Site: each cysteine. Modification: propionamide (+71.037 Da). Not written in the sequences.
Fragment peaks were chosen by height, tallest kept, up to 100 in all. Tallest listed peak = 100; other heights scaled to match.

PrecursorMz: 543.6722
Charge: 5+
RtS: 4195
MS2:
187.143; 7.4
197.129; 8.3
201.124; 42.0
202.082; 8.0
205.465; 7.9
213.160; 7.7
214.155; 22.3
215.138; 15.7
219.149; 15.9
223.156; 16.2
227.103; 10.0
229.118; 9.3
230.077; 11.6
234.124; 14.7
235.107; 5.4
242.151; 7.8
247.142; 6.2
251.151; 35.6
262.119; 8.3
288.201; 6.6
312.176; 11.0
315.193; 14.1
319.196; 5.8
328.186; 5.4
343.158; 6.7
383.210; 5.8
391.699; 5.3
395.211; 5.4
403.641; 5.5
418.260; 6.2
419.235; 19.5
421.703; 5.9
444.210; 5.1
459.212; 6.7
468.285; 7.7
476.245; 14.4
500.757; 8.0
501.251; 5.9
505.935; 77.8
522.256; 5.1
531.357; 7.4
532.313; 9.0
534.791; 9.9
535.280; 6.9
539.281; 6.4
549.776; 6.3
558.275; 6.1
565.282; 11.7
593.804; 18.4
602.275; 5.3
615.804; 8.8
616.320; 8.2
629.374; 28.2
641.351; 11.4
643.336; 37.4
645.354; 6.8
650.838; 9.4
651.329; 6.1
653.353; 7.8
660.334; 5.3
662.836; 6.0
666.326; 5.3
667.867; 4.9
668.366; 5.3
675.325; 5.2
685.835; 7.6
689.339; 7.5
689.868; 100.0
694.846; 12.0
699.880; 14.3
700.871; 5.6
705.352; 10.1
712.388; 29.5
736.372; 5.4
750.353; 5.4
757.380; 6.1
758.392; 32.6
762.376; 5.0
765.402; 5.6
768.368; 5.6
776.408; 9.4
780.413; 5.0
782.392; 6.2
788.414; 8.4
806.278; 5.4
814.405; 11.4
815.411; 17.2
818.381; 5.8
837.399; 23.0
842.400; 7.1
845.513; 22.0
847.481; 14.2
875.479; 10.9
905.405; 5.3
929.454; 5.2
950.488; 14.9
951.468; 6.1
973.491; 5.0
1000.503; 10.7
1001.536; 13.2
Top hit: EVPEKLPEAADFGTTSSLHFVHM(ox)R (prob. 90%)
Theoretical neutral mass: 2713.3170 Da
Share of listed intensity explained: 15%
Bond coverage: 10 of 23
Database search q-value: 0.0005
Observed mass: 2713.325 Da
Residues the ladder does not order: E1-V2, P3-D11, S16-L18, H22-R24
Peak labels: 201.124: a2 | 694.846: y12²⁺ | 565.282: y9²⁺ | 641.351: y5-CH4SO | 705.352: y5 | 776.408: b7-NH3 | 229.118: b2 | 615.804: y10²⁺ | 685.835: y12-H2O²⁺ | 842.400: y6 | 459.212: y3 | 558.275: y4 | 662.836: y12-CH4SO²⁺ | 421.703: y6²⁺ | 768.368: y13²⁺ | 395.211: y3-CH4SO | 736.372: y13-CH4SO²⁺ | 666.326: y11²⁺

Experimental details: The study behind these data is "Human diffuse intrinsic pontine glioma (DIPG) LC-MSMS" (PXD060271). Organism: Homo sapiens. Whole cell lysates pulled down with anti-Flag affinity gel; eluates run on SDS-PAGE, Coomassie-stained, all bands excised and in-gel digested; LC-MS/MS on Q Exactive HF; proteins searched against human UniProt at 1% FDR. The digestion used trypsin. Setup: Q Exactive HF, HCD.